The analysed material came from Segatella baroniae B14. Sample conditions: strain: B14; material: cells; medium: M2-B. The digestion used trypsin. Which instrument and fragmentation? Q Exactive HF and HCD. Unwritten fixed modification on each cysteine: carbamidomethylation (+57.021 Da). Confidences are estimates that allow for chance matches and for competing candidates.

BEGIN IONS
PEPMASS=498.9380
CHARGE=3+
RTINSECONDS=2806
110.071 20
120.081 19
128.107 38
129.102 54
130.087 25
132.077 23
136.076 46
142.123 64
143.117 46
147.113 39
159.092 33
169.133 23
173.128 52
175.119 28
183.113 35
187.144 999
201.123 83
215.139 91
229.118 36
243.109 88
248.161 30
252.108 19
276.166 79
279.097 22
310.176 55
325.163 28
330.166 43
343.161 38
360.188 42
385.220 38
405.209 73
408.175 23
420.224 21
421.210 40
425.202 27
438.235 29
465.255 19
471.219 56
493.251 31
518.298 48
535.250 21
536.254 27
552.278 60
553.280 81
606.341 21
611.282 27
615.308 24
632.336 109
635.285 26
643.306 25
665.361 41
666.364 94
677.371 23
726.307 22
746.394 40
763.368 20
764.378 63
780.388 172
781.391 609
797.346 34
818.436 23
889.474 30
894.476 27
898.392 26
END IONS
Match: IQNHLASVNIETR (fairly confident)
PTMs: none | Precursor error: -1.9 ppm | Explained intensity: 13% | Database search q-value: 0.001 | Observed mass: 1493.792 Da | Order not fixed by the main ion series: I1-H4, S7-V8
Fragment matches: y1 (175.119), y2 (276.166), y3 (405.209), y4 (518.298), y5 (632.336), y7 (818.436), y8 (889.474), b4 (493.251), b5 (606.341), b6 (677.371), y5-17 (615.308), b7-18 (746.394), a4 (465.255), H immonium (110.071)